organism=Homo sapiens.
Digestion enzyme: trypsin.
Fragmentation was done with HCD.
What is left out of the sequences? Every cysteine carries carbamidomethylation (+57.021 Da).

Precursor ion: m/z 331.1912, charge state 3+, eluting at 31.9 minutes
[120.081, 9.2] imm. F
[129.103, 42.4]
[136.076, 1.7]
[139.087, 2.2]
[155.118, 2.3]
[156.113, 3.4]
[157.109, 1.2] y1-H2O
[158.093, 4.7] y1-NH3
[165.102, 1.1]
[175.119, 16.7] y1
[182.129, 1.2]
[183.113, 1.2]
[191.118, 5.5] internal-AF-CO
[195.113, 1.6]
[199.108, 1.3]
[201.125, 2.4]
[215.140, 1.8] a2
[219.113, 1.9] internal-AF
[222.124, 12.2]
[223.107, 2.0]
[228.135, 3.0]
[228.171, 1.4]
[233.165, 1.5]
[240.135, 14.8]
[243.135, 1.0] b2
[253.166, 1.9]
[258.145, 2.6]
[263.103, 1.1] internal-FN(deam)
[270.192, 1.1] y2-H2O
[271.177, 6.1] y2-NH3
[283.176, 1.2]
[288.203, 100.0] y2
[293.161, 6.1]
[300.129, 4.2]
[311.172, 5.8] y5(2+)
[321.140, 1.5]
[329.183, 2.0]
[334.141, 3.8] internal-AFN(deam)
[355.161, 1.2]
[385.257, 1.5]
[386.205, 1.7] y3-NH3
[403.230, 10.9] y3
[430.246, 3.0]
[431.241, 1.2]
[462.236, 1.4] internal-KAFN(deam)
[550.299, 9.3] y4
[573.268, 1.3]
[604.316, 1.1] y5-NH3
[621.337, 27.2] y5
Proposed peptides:
#1 ELKAFN(deam)IR, probability 99%
Mods: deamidation on N6 | Theoretical neutral mass: 990.5498 Da | Precursor mass error: +2.0 ppm | Intensity explained: 63% | Measured neutral mass: 990.552 Da